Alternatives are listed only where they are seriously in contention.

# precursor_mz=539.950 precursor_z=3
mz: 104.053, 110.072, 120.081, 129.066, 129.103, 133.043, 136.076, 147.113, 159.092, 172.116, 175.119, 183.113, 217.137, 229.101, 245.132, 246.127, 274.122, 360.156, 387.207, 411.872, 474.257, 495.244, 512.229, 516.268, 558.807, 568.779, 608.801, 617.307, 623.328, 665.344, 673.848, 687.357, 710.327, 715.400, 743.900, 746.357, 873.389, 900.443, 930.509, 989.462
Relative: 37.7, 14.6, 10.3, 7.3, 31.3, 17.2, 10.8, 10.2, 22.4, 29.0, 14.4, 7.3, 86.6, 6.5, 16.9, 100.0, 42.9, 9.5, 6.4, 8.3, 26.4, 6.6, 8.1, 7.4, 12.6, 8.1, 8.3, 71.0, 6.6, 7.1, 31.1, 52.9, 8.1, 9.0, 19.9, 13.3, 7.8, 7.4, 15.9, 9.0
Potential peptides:
  MLGAEWSKLQPTEK, confident, 99%
Share of listed intensity explained: 40%
Protein match: SWI/SNF-related matrix-associated actin-dependent regulator of chromatin subfamily E member 1-related (HMG20B, Q9P0W2)
Location: 103-116
Peak labels: [(147.113, "y(1)"), (474.257, "y(4)"), (715.400, "y(6)"), (558.807, "y(9)²⁺"), (623.328, "y(10)²⁺"), (687.357, "y(12)²⁺"), (743.900, "y(13)²⁺"), (245.132, "b(2)"), (129.103, "y(1)-H2O"), (217.137, "a(2)"), (104.053, "imm(M)"), (159.092, "imm(W)")]

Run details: Species sampled: Homo sapiens. Experimental condition: strain: K562; material: cytoplasmic fraction; extract: total protein; method: nanoLC-MS/MS Q Exactive Plus, data-dependent. Digestion: trypsin. MS2 fragmentation method: HCD.